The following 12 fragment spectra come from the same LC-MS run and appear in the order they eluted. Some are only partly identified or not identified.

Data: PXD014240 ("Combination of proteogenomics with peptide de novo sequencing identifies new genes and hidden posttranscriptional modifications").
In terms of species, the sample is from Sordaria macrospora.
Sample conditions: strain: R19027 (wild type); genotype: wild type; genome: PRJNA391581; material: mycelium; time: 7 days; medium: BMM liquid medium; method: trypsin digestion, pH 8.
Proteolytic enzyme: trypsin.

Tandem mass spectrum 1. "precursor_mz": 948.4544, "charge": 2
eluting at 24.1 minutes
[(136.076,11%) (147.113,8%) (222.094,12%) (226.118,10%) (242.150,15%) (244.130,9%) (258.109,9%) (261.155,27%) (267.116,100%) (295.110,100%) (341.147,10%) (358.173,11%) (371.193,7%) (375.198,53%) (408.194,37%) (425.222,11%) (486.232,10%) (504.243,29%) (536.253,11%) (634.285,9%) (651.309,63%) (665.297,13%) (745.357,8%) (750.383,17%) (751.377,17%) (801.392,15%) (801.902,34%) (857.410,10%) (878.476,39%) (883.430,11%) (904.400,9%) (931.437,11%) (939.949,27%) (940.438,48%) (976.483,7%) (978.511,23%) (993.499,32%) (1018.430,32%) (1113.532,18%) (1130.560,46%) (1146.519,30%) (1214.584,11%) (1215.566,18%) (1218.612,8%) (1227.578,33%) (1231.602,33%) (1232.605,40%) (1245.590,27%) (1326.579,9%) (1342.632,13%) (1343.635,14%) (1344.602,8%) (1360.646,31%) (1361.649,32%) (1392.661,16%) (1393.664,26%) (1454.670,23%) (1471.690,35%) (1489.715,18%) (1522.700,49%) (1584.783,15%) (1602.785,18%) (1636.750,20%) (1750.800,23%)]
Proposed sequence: KGYKEC[Carbamidomethyl]HVGADGSVFNK
Confidence: 45%
Matched peaks:
b10: 1130.560
b14-NH3: 1471.690
b11-H2O: 1227.578
y10: 993.499
precursor-NH3++: 939.949
y2: 261.155
b11: 1245.590
y16-NH3: 1750.800
b10-NH3: 1113.532
imm(Y): 136.076
y2-NH3: 244.130
y1: 147.113
y10-NH3: 976.483

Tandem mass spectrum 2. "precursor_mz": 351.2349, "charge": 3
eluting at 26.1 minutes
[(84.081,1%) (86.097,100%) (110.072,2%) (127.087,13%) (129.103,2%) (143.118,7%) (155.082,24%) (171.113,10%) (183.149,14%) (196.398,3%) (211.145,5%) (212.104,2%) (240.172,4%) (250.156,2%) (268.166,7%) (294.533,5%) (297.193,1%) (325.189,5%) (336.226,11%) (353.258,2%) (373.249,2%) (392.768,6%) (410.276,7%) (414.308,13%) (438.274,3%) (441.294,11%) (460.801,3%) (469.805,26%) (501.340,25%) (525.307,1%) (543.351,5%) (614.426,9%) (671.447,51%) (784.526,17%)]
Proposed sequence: no confident match

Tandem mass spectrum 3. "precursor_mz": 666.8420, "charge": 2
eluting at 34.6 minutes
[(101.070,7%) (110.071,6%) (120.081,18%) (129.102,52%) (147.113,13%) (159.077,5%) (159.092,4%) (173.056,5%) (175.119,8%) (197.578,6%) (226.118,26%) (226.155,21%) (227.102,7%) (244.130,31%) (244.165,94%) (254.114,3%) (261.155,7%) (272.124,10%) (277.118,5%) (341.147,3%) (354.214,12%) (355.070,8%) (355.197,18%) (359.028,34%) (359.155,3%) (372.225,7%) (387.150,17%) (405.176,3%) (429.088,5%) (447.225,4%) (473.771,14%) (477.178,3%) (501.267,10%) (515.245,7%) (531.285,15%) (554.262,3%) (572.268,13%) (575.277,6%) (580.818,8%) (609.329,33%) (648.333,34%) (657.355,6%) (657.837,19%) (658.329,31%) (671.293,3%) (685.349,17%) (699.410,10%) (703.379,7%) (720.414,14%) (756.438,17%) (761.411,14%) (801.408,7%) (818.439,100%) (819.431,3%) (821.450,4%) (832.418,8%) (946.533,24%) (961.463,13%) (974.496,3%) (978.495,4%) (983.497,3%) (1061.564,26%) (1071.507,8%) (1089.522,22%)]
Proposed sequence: unassigned

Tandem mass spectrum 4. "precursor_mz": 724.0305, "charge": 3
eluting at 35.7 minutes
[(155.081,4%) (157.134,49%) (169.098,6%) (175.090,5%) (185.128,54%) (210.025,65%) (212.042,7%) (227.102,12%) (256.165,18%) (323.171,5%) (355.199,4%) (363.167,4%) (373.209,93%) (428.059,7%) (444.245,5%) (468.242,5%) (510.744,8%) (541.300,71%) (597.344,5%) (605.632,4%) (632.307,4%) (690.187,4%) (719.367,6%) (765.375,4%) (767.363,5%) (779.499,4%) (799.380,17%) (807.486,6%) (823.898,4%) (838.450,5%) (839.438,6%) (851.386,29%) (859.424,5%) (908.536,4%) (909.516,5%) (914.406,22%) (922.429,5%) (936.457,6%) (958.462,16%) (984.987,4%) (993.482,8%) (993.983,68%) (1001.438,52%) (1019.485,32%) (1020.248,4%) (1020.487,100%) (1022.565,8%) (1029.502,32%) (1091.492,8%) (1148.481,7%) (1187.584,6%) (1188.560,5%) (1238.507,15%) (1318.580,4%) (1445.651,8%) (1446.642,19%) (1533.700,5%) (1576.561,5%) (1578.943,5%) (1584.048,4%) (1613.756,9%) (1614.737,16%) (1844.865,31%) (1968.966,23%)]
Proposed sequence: no confident match

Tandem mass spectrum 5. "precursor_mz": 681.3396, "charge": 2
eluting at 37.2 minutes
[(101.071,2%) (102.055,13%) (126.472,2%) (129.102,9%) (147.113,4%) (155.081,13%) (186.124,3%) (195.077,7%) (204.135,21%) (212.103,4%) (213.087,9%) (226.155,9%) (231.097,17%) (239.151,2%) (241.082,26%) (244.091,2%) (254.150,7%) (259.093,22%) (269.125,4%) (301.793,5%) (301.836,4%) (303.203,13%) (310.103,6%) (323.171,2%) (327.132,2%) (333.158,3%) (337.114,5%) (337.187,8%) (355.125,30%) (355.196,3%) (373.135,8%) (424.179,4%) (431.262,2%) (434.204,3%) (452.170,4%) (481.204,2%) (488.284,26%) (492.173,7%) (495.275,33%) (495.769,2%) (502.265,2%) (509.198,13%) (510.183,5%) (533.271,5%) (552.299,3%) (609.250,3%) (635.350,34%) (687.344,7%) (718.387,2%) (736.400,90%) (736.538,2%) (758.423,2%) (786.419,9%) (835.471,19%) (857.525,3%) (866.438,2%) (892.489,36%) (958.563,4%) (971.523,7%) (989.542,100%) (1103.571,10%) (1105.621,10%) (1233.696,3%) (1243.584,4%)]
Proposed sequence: unknown

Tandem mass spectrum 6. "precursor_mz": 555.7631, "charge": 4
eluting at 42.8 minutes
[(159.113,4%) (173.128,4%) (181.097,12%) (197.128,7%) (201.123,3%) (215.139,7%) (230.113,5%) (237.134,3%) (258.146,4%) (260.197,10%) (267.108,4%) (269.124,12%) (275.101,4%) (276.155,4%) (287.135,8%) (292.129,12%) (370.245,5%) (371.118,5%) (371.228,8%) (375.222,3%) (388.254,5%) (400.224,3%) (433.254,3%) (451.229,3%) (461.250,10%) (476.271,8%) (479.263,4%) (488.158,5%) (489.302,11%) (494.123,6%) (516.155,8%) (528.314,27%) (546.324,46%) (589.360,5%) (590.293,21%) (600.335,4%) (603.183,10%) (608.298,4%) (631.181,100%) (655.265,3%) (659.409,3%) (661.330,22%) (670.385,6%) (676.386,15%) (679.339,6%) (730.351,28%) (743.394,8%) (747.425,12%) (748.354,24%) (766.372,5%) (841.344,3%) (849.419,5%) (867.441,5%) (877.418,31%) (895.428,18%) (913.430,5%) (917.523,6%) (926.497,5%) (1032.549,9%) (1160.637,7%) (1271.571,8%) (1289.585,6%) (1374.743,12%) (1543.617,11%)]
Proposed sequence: none found
Part of the spectrum fits: YQVDKDGLASLTVEK (3+), giving y2 276.155, b2 292.129, y3 375.222, y4 476.271, y6 676.386, y7 747.425, y13 1374.743

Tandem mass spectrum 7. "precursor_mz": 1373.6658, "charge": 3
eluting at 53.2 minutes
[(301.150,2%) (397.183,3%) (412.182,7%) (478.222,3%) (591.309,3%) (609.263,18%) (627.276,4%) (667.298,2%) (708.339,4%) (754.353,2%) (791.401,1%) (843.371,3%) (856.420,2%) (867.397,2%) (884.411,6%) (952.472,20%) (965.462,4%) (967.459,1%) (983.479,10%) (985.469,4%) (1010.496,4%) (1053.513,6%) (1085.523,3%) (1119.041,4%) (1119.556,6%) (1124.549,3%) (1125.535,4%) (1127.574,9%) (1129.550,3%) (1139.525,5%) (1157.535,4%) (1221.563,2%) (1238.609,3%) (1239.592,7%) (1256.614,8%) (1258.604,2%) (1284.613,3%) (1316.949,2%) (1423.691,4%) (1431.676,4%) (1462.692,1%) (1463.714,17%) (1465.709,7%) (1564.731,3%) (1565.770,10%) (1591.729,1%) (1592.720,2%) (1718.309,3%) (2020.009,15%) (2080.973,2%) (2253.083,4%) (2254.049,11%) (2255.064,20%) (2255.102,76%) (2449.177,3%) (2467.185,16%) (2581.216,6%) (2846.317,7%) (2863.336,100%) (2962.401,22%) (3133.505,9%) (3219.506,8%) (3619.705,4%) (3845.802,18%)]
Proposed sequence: unidentified

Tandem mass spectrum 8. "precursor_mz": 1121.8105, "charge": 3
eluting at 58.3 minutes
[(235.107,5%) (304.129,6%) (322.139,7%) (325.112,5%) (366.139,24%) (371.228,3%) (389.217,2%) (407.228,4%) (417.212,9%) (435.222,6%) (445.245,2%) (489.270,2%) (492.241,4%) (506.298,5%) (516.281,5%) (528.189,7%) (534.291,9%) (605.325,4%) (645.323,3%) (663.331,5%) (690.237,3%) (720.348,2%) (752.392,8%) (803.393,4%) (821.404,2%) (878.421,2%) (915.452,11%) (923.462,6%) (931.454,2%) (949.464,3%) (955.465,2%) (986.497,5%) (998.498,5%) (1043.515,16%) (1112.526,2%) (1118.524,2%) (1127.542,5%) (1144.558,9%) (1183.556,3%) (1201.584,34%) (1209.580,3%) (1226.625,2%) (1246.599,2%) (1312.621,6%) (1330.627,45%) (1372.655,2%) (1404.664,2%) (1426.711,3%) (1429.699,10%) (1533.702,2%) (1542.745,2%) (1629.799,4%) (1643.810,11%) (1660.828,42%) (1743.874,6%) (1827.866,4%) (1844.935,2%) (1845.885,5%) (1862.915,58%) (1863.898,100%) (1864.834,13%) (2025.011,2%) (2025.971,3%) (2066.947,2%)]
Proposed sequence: not identified

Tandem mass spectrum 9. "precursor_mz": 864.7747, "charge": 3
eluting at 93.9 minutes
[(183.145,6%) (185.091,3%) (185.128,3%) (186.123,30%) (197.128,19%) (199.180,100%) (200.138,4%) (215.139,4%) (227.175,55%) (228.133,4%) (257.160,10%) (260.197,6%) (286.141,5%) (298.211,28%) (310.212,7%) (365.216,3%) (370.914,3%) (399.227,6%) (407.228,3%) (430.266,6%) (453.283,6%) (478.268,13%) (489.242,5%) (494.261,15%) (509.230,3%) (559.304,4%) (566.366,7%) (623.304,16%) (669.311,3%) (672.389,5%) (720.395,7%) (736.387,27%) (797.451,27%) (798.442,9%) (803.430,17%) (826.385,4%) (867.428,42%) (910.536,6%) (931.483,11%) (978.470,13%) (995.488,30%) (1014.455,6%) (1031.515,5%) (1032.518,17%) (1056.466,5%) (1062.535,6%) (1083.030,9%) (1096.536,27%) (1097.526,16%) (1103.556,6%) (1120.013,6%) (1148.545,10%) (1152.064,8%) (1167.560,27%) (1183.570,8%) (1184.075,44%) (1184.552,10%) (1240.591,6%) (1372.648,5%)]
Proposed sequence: unassigned

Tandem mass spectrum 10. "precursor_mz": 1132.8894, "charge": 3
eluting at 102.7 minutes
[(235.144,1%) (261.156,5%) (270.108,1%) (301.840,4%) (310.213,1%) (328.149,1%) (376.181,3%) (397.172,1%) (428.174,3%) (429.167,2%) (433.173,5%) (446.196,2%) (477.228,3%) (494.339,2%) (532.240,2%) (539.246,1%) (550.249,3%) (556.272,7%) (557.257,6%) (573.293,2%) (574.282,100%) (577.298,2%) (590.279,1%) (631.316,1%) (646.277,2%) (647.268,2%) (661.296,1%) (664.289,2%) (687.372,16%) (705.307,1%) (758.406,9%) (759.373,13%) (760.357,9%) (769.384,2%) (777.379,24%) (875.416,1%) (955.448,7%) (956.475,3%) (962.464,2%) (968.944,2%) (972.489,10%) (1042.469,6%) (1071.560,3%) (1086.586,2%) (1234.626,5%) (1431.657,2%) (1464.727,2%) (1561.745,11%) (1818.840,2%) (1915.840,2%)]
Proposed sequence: unknown

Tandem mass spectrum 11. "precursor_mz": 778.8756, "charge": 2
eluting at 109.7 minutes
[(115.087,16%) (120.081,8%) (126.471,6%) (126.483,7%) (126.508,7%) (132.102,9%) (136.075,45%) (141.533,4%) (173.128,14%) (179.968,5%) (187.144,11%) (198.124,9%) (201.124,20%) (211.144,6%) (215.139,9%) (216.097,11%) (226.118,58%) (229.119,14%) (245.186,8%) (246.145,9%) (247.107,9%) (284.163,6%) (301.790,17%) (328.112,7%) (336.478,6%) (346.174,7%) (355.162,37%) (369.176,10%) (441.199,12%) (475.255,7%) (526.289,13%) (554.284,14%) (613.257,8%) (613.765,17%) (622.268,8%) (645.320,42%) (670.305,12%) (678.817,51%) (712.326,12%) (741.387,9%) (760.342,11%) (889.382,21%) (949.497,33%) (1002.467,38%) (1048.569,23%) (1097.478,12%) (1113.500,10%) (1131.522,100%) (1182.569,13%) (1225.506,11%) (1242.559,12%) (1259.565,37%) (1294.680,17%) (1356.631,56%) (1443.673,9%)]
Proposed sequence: unknown

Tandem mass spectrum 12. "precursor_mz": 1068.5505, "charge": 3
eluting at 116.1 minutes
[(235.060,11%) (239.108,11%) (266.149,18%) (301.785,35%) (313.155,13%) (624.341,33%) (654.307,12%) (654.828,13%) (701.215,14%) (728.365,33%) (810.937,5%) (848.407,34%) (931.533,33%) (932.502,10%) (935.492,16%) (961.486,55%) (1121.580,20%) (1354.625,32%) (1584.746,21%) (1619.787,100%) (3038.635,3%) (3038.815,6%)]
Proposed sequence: unassigned